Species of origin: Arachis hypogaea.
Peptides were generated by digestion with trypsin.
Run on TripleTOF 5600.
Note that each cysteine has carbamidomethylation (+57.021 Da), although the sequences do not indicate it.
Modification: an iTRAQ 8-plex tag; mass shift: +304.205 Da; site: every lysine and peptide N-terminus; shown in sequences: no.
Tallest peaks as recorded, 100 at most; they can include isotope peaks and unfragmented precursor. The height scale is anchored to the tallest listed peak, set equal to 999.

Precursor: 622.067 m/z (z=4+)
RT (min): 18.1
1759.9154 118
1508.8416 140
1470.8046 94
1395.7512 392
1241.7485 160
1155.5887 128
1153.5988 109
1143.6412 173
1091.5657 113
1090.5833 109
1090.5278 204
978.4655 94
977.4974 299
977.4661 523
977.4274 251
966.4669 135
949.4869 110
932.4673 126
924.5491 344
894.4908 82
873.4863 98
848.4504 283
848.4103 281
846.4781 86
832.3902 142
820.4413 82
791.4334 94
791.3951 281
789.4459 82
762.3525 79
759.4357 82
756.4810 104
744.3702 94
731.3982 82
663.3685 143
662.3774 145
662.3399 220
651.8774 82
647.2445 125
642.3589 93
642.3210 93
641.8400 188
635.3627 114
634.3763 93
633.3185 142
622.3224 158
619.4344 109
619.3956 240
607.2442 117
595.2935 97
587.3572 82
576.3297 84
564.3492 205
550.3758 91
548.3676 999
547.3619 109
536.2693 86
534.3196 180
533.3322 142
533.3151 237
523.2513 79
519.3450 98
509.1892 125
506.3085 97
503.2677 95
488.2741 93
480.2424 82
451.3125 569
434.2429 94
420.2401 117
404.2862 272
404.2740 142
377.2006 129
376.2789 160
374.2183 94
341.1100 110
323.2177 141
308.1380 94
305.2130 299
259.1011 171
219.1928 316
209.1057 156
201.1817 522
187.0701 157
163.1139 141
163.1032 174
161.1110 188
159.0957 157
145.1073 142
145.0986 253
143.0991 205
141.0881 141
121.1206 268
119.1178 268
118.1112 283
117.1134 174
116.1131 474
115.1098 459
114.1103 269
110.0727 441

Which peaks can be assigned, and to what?
  110.0727 imm H
  114.1103 tag reporter
  115.1098 tag reporter
  116.1131 tag reporter
  117.1134 tag reporter
  118.1112 tag reporter
  119.1178 tag reporter
  121.1206 tag reporter
  305.2130 whole tag
  376.2789 a1
  404.2862 b1
  451.3125 y1
  533.3151 b2
  548.3676 y2
  619.3956 y3
  633.3185 y9-17^2+
  634.3763 a3
  641.8400 y9^2+
  662.3774 b3
  756.4810 y4
  791.3951 b4
  820.4413 a5
  848.4103 b5
  924.5491 y6
  977.4661 b6
  978.4655 b6 M+1
  1090.5833 b7
  1395.7512 y10
  1508.8416 y11

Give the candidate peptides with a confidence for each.
VEEEGELIQDDPAHAPK
Probability: 99%
Next best: none close

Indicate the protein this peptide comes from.
Putative serine/threonine-protein kinase (DS421_19g642540, A0A6B9V5K3), residues 94 to 110 (shared; other genes: 1).

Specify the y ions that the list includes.
y1, y2, y3, y4, y6, y9, y10 and y11.

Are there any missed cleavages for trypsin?
No.